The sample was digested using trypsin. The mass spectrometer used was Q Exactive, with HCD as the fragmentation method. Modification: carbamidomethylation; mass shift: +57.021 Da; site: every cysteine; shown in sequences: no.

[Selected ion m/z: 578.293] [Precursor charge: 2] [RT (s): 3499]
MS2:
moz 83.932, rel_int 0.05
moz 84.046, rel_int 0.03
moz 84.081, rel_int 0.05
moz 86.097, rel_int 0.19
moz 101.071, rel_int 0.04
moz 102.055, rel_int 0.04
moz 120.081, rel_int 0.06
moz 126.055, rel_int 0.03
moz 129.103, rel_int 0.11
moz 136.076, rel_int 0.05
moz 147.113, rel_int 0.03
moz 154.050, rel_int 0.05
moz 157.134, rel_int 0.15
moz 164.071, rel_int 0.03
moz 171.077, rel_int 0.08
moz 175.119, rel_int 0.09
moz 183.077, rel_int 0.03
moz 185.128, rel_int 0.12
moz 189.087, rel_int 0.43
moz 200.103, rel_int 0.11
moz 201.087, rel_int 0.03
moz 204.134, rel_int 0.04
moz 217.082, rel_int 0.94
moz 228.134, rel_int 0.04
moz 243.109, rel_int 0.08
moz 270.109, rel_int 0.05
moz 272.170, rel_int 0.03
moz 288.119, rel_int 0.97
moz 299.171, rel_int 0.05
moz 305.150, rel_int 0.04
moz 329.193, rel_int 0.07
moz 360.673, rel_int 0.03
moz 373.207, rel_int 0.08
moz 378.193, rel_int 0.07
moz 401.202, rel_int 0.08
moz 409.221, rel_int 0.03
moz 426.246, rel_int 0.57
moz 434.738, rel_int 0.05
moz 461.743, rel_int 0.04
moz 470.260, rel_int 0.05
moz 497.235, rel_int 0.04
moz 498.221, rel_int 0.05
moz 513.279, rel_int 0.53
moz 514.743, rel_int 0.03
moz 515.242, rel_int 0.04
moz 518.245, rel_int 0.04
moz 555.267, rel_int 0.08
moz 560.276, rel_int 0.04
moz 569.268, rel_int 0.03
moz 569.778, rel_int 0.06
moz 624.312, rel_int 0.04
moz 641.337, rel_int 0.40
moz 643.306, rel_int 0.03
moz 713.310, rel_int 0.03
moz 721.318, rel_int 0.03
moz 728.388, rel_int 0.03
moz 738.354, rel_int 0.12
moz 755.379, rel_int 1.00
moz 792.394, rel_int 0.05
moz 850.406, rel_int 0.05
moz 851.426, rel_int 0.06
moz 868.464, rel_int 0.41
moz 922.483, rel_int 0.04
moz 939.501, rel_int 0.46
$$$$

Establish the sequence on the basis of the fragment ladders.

The precursor ion (m/z 578.293, charge 2+) has a neutral mass of 1154.571 Da.

Reading from the C-terminal end, the y series starts at water plus a proton (19.018):
y1 175.119: +156.101 = R
y2 272.170: +97.051 = P
y3 329.193: +57.023 = G
y4 426.246: +97.053 = P
y5 513.279: +87.033 = S
y6 641.337: +128.058 = Q
y7 755.379: +114.042 = N
y8 868.464: +113.085 = L/I
y9 939.501: +71.037 = A
Beyond the last y ion, up to the whole peptide (MH+): 216.08 = a mass that would fit D + T, or E + S

The b series goes from the N-terminus, and its starting value is a proton (1.007):
b2 217.082: +216.075 = a mass that would fit D + T, or E + S
b3 288.119: +71.037 = A
b4 401.202: +113.083 = L/I
b5 515.242: +114.040 = N
b6 643.306: +128.064 = Q

Reading, N- to C-terminus: [216.075 Da]ALNQSPGPR (unresolved stretches are given as masses). Leu and Ile weigh the same, so both are written L.

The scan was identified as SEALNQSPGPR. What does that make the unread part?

Gap 216.075 -> SE (216.075)
Peptide mass: 1154.568 Da (calculated).

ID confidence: 0.99
Peak assignments: y7 755.379; b3 288.119; b2 217.082; y4 426.246; y5 513.279; y9 939.501; a2 189.087; y8 868.464; y6 641.337; imm(L/I) 86.097; internal AL-CO 157.134; y7-NH3 738.354; internal AL 185.128; y1 175.119; b4 401.202; internal NQ 243.109; a4 373.207; y3 329.193; y7^2+ 378.193; p-NH3^2+ 569.778; b5-NH3 498.221; b3-H2O 270.109; y8^2+ 434.738; internal ALN 299.171; y9-NH3^2+ 461.743; imm(Q) 101.071; y6-NH3 624.312; imm(E) 102.055; b5 515.242; internal LN 228.134; b5-H2O 497.235; b7-NH3 713.310; b6 643.306; imm(E-H2O) 84.046; y2 272.170; y4-NH3 409.221; internal EA-H2O 183.077; internal EA 201.087